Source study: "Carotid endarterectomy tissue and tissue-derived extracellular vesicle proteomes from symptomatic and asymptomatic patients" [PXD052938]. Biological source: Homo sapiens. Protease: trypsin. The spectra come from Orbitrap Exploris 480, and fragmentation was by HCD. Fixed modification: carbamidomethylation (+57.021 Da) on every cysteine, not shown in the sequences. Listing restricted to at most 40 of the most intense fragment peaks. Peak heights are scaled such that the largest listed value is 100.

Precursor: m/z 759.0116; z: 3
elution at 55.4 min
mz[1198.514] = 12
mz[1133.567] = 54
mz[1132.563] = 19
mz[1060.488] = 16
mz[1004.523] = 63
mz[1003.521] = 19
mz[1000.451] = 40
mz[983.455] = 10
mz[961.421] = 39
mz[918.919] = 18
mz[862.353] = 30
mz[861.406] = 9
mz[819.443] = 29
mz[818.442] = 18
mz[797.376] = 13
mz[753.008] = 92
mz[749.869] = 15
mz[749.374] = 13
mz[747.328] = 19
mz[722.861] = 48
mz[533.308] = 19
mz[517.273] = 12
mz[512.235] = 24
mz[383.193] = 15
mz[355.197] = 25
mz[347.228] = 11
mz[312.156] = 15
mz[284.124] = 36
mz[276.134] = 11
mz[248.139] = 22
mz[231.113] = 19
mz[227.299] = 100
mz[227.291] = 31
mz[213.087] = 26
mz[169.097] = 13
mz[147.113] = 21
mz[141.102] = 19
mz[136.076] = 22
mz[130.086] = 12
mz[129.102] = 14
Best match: no reliable match
Observed mass: 2274.013 Da